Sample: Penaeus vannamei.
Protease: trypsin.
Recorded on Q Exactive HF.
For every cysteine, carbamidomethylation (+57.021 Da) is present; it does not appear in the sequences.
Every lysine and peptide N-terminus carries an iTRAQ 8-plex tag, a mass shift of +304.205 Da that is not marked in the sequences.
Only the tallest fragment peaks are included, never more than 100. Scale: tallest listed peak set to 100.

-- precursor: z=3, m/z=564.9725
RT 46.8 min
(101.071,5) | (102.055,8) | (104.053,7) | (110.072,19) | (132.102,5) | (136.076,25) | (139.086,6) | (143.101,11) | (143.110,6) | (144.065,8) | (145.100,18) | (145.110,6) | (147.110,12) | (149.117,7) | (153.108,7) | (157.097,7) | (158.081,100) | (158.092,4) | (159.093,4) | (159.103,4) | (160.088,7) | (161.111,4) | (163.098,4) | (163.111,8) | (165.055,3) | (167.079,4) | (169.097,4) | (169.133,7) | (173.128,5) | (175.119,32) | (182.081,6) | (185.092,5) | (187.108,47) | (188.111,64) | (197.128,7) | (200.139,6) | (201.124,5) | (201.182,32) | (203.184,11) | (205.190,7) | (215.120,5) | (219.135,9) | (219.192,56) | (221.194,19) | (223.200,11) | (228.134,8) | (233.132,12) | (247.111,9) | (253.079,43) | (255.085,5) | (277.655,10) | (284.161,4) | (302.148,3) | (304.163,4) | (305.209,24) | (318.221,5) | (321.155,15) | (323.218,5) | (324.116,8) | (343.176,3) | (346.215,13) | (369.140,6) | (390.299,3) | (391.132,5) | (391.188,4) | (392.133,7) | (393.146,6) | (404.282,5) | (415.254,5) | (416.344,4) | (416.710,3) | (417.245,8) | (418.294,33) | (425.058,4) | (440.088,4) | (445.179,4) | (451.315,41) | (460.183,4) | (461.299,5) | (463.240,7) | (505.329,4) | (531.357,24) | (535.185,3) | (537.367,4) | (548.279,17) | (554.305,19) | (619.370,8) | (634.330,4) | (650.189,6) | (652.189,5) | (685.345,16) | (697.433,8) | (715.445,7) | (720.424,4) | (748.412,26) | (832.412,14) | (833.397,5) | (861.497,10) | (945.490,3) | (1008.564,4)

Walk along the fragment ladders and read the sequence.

The precursor at m/z 564.9725, charge 3+, has a neutral mass of 1691.896 Da.

y series, read from the C-terminus, starting from water plus a proton (19.018):
y1 175.119: +156.101 = R
y2 304.163: +129.044 = E
y3 417.245: +113.082 = L/I
y4 554.305: +137.060 = H
y5 685.345: +131.040 = M
y6 832.412: +147.067 = F
y7 945.490: +113.078 = L/I
Whole peptide (MH+) minus the last y ion: 747.41 = a gap of unknown composition

b ions read from the N-terminal end; the starting point is a proton (1.007):
b1 418.294: +417.287 = L/I with the terminal +304.21
b2 505.329: +87.035 = S
b? 619.370: +114.041 = a mass that would fit N, or G + G
b? 748.412: +129.042 = E
b? 861.497: +113.085 = L/I
b? 1008.564: +147.067 = F

From these steps alone: LS<114.041>ELFMHLER. Read L as L or I.

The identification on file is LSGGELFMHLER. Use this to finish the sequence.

The gap of 114.041 is GG, calculated 114.043.
The whole peptide comes to 1691.897 Da, against 1691.896 measured.

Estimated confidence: confident
Interpreted peaks: b1 418.294, y1 175.119, b5 748.412, y4 554.305, Imm-H 110.072, y5 685.345, y6 832.412, y4 2+ 277.655, b6 861.497, y3 417.245, b4 619.370, Imm-E 102.055, Imm-M 104.053, y2 304.163, b2 505.329, b7 1008.564, y1-NH3 158.092, y5 2+ 343.176, y7 945.490, y6 2+ 416.710, a1 390.299